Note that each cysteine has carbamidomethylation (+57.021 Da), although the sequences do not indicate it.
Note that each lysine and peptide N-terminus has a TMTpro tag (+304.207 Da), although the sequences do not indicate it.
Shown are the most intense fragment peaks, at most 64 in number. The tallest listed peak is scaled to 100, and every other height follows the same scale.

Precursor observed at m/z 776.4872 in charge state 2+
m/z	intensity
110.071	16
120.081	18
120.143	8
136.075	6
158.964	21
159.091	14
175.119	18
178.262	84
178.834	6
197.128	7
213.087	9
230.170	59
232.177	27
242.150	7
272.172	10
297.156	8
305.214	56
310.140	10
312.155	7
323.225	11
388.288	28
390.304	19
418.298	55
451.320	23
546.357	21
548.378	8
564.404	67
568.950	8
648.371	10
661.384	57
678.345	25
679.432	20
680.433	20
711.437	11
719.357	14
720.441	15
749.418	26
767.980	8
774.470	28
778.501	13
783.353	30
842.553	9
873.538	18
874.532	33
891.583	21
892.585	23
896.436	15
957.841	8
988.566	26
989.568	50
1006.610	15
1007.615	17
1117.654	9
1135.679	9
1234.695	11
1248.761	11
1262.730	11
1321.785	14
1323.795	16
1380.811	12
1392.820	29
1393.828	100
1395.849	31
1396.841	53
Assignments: 451.320 [y1]; 564.404 [y2]; 679.432 [y3]; 778.501 [y4]; 891.583 [y5]; 1006.610 [y6]; 418.298 [b1]; 546.357 [b2]; 661.384 [b3]; 774.470 [b4]; 873.538 [b5]; 988.566 [b6]; 390.304 [a1]; 305.214 [cleaved tag]; 892.585 [y5 isotope]; 1007.615 [y6 isotope]
Candidate sequences:
1) LQDLVDIK (0.55)
2) LQDLDVIK (0.15)
Observed mass: 1550.960 Da

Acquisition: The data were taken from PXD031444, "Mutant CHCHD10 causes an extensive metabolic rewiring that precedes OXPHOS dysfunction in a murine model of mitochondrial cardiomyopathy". Species sampled: Mus musculus. Sample details: material: heart. Protease: trypsin. Data were collected with HCD fragmentation on Orbitrap Fusion Lumos.